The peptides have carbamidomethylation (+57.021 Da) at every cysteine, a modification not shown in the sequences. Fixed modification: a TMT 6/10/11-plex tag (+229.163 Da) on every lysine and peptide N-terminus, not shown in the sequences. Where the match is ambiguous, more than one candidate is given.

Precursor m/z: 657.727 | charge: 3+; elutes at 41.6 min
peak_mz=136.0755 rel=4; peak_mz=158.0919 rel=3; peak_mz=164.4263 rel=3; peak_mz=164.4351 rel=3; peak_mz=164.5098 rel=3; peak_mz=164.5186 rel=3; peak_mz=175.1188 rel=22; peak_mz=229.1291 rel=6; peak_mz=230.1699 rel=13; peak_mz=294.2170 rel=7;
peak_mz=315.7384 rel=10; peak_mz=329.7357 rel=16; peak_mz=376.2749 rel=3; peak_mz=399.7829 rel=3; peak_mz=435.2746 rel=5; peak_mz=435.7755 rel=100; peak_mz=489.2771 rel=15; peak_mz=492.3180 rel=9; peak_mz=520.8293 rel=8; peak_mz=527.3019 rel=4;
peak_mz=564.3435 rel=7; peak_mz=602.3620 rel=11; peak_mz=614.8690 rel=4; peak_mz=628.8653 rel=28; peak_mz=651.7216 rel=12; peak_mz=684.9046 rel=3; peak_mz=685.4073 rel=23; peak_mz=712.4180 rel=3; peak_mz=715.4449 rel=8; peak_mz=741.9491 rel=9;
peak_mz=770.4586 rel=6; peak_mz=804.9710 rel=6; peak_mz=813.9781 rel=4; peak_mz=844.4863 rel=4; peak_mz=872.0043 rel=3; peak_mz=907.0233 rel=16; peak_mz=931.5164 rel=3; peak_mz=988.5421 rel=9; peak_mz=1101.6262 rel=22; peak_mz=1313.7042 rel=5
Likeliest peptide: KAPDLGSEILGSVAR [confident]
Formula: C81[13C]8H153N21[15N]2O26 | Monoisotopic mass: 1970.1566 Da | Share of listed intensity explained: 84%
Annotated peaks:
peak_mz=136.0755 rel=4 label=none; peak_mz=158.0919 rel=3 label=y_1-NH3; peak_mz=164.4263 rel=3 label=none; peak_mz=164.4351 rel=3 label=none; peak_mz=164.5098 rel=3 label=none; peak_mz=164.5186 rel=3 label=none; peak_mz=175.1188 rel=22 label=y_1; peak_mz=229.1291 rel=6 label=y_2-NH3; peak_mz=230.1699 rel=13 label=whole tag; peak_mz=294.2170 rel=7 label=b_1^2+;
peak_mz=315.7384 rel=10 label=none; peak_mz=329.7357 rel=16 label=b_2^2+; peak_mz=376.2749 rel=3 label=none; peak_mz=399.7829 rel=3 label=none; peak_mz=435.2746 rel=5 label=none; peak_mz=435.7755 rel=100 label=b_4^2+; peak_mz=489.2771 rel=15 label=y_5; peak_mz=492.3180 rel=9 label=b_5^2+; peak_mz=520.8293 rel=8 label=b_6^2+; peak_mz=527.3019 rel=4 label=none;
peak_mz=564.3435 rel=7 label=b_7^2+; peak_mz=602.3620 rel=11 label=y_6; peak_mz=614.8690 rel=4 label=none; peak_mz=628.8653 rel=28 label=b_8^2+; peak_mz=651.7216 rel=12 label=p-H2O^3+; peak_mz=684.9046 rel=3 label=none; peak_mz=685.4073 rel=23 label=b_9^2+; peak_mz=712.4180 rel=3 label=none; peak_mz=715.4449 rel=8 label=y_7; peak_mz=741.9491 rel=9 label=b_10^2+;
peak_mz=770.4586 rel=6 label=b_11^2+; peak_mz=804.9710 rel=6 label=b_12-H2O^2+; peak_mz=813.9781 rel=4 label=b_12^2+; peak_mz=844.4863 rel=4 label=y_8; peak_mz=872.0043 rel=3 label=none; peak_mz=907.0233 rel=16 label=none; peak_mz=931.5164 rel=3 label=y_9; peak_mz=988.5421 rel=9 label=y_10; peak_mz=1101.6262 rel=22 label=y_11; peak_mz=1313.7042 rel=5 label=y_13

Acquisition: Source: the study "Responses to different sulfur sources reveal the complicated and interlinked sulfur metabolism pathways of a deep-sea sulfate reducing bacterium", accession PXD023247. Sample origin: Oceanidesulfovibrio marinus. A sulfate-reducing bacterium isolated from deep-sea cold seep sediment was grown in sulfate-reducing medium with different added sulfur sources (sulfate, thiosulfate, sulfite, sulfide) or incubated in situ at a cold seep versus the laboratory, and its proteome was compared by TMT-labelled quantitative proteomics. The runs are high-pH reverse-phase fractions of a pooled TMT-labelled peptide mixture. Recorded for this sample: run type: fraction series; strain: CS1; material: cells. The digestion used trypsin. MS/MS on Q Exactive Plus, fragmentation by HCD.